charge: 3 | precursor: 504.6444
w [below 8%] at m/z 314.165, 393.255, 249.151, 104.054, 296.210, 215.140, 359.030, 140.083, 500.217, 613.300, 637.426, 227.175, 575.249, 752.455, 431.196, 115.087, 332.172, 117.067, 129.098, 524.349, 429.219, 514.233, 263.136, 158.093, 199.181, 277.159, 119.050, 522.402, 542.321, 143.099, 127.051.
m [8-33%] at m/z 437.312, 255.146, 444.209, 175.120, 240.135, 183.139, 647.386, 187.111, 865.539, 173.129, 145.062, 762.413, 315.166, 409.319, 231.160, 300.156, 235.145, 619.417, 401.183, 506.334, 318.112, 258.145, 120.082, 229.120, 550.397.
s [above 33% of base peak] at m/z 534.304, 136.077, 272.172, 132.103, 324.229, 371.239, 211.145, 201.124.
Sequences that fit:
  IPLILSLDIYVPR	0.50
  IPLLLSLDIYVPR	0.50
Leucine and isoleucine cannot be told apart here.
Fragment matches (top candidate): 175.120: y1, 272.172: y2, 371.239: y3, 534.304: y4, 647.386: y5, 762.413: y6, 211.145: b2, 324.229: b3, 437.312: b4, 550.397: b5, 637.426: b6, 865.539: b8, 158.093: y1-17, 255.146: y2-17, 619.417: b6-18, 409.319: a4, 522.402: a5, 173.129: int LS-28, 199.181: int LI-28, 201.124: int LS, 227.175: int LI, 229.120: int LD, 136.077: immonium Y

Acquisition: The sample was prepared from Solanum tuberosum. Recorded for this sample: material: tuber tissue. The proteins had been digested by trypsin. The mass spectrometer used for acquisition was Q Exactive.